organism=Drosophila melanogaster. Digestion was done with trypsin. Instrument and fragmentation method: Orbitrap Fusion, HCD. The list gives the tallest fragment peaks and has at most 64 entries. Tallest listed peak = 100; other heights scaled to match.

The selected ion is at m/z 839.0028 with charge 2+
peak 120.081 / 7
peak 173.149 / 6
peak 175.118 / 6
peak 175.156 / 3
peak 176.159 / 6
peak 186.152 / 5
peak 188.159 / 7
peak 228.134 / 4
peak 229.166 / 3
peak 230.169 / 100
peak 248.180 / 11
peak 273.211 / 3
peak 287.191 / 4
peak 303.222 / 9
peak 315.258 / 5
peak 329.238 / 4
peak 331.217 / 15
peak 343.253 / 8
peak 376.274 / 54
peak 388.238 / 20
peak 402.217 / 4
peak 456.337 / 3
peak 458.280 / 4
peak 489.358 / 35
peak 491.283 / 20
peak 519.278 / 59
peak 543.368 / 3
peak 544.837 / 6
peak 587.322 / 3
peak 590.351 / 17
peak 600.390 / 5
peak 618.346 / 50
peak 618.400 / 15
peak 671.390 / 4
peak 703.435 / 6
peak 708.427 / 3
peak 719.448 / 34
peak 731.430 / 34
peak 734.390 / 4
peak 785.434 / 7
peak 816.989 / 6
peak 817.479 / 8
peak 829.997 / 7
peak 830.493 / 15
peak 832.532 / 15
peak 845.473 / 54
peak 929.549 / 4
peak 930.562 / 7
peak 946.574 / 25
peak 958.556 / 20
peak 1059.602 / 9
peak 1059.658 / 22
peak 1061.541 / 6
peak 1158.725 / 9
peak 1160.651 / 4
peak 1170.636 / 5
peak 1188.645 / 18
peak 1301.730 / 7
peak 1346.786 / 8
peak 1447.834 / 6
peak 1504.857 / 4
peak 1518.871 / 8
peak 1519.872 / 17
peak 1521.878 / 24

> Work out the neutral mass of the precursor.
The value is 1675.991 Da, the product of (m/z − 1.00728) and 2.

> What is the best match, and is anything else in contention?
[TMT6plex]-TGMVLNITELK[TMT6plex] (99%)

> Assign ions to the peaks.
mz,ion
376.274,y1
489.358,y2
618.400,y3
719.448,y4
832.532,y5
946.574,y6
1059.658,y7
1158.725,y8
1346.786,y10
331.217,b1
388.238,b2
519.278,b3
618.346,b4
731.430,b5
845.473,b6
958.556,b7
1059.602,b8
1188.645,b9
1301.730,b10
600.390,y3-H2O
929.549,y6-NH3
1170.636,b9-H2O
303.222,a1
491.283,a3
590.351,a4
703.435,a5
817.479,a6
930.562,a7
1160.651,a9
829.997,precursor-H2O^2
830.493,precursor-NH3^2
228.134,internal-LN
230.169,whole tag

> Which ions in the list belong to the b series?
b1, b2, b3, b4, b5, b6, b7, b8, b9 and b10.

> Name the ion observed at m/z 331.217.
The ion b1 accounts for m/z 331.217: the first residue (T), charge 1+.

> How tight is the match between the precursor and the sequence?
The deviation from the calculated m/z of 839.0047 is -2.3 ppm.